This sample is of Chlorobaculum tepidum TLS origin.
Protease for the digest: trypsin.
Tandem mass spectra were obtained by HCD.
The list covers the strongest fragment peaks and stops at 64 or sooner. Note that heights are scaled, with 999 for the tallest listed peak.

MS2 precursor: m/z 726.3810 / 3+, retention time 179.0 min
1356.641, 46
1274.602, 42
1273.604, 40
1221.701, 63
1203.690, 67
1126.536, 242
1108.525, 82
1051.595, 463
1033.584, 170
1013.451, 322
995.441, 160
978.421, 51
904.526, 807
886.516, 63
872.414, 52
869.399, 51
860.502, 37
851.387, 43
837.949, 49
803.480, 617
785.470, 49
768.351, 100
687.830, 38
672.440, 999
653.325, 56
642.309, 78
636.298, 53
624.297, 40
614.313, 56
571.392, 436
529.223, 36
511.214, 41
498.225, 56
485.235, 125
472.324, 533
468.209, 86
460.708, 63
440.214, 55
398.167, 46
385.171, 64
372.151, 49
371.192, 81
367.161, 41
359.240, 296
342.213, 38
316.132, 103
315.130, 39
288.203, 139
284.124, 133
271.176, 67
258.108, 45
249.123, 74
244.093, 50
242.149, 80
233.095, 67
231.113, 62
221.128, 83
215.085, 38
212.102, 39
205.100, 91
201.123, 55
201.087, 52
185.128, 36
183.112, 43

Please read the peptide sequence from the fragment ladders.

Taking the precursor at m/z 726.3810 with its charge of 3+, we get a neutral mass of 2176.121 Da.

From the C-terminus, the y series, with water plus one proton (19.018) as its origin:
y2 288.203: +269.185 = a mass that would fit L/I + R
y3 359.240: +71.037 = A
y4 472.324: +113.084 = L/I
y5 571.392: +99.068 = V
y6 672.440: +101.048 = T
y7 803.480: +131.040 = M
y8 904.526: +101.046 = T
y9 1051.595: +147.069 = F
y11 1221.701: +170.106 = a mass that would fit A + V, or G + L/I
Beyond the last y ion, up to the whole peptide (MH+): 955.43 = residues not identified by this step

From the N-terminus, the b series, with one proton (1.007) as its origin:
b(n) 242.149: +241.142 = a mass that would fit L/I + Q
b(n) 371.192: +129.043 = E
b(n) 485.235: +114.043 = N
b(n) 653.325: +168.090 = a mass that would fit A + P
b(n) 768.351: +115.026 = D
b(n) 869.399: +101.048 = T
b(n) 1013.451: +144.052 = a mass that would fit G + S
b(n) 1126.536: +113.085 = L/I
b(n) 1273.604: +147.068 = F

b 869.399 plus y 1221.701 differs from the neutral mass plus two protons by 87.04 = S
b 1013.451 plus y 1221.701 differs from the neutral mass plus two protons by 57.02 = G

Combined: (241.142 Da)EN(168.090 Da)DTSGLFTMTVLA(269.185 Da). These steps give only the mass of each gap. L stands for leucine or isoleucine, which have the same mass.

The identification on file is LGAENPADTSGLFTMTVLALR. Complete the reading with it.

LGA weighs 241.143, for the gap of 241.142.
PA weighs 168.090, for the gap of 168.090.
LR weighs 269.185, for the gap of 269.185.
Its calculated mass is 2176.120 Da, and the precursor gives 2176.121.

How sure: 0.99
Peak identities:
- 183.112: int(TV-H2O)
- 185.128: int(LA)
- 201.087: int(AE)
- 201.123: int(TV)
- 205.100: int(TM-CO)
- 212.102: int(NP)
- 215.085: int(TM-H2O)
- 221.128: int(FT-CO)
- 231.113: int(FT-H2O)
- 233.095: int(TM)
- 242.149: b3
- 244.093: int(EN)
- 249.123: int(FT)
- 258.108: int(GAE)
- 271.176: y2-NH3
- 284.124: int(PAD)
- 288.203: y2
- 315.130: int(AEN)
- 342.213: y3-NH3
- 359.240: y3
- 371.192: b4
- 372.151: int(GAEN)
- 385.171: int(PADT)
- 398.167: int(NPAD)
- 468.209: b5-NH3
- 472.324: y4
- 485.235: b5
- 529.223: int(PADTSG)
- 571.392: y5
- 636.298: b7-NH3
- 653.325: b7
- 672.440: y6
- 768.351: b8
- 785.470: y7-H2O
- 803.480: y7
- 837.949: y16-H2O²⁺
- 851.387: b9-H2O
- 869.399: b9
- 886.516: y8-H2O
- 904.526: y8
- 995.441: b11-H2O
- 1013.451: b11
- 1033.584: y9-H2O
- 1051.595: y9
- 1108.525: b12-H2O
- 1126.536: b12
- 1203.690: y11-H2O
- 1221.701: y11
- 1273.604: b13
- 1274.602: b13 M+1
- 1356.641: b14-H2O